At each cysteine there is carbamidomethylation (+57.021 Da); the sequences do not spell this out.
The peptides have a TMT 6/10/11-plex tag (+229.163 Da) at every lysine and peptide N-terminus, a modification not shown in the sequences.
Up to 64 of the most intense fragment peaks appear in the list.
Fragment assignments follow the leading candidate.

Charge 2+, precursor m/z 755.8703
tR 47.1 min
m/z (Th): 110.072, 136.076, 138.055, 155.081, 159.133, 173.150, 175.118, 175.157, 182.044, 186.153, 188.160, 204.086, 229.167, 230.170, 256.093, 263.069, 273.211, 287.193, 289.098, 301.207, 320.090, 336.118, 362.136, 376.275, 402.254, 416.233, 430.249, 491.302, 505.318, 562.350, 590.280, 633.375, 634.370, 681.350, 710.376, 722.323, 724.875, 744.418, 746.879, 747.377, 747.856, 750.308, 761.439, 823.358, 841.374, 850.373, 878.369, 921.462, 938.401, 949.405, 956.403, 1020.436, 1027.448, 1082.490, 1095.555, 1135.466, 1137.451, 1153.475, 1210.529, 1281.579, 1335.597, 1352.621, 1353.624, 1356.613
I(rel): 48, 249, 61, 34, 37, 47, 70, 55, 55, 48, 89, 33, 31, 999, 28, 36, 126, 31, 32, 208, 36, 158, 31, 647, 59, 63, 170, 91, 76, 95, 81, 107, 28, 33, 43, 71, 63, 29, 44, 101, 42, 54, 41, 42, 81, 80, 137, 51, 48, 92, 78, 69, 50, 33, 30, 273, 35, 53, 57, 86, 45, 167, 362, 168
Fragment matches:
ion	m/z
tag ion	230.170
a1	273.211
b1	301.207
y1	376.275
a2	402.254
b2	430.249
y2	491.302
b3	590.280
y4	633.375
b4	750.308
y5	761.439
a5	850.373
b5	878.369
y6	921.462
b6	949.405
b7	1020.436
b8	1135.466
y8	1210.529
Peptide call: AECCQAADK (0.99)
Modifications: only the fixed ones
Molecular formula: C55[13C]8H105N15[15N]2O21S2
Precursor mass error: -4.0 ppm
Backbone bonds with an ion: 8 of 8
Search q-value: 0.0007
Protein: Albumin (ALB, P49822)
Location: 190-198
Cleavage: one end was not made by the enzyme
Stretches of unproven order: none

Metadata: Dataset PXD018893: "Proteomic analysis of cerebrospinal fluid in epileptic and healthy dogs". The origin of the sample is Canis lupus familiaris. CSF proteins (35 µg) reduced, alkylated, acetone-precipitated, trypsin-digested, TMT sixplex labelled with pooled internal standard; nanoLC on 50 cm PepMap C18, 120 min gradient, Q Exactive Plus positive mode DDA Top8 with HCD. Digestion: trypsin. Spectra were acquired on Q Exactive Plus.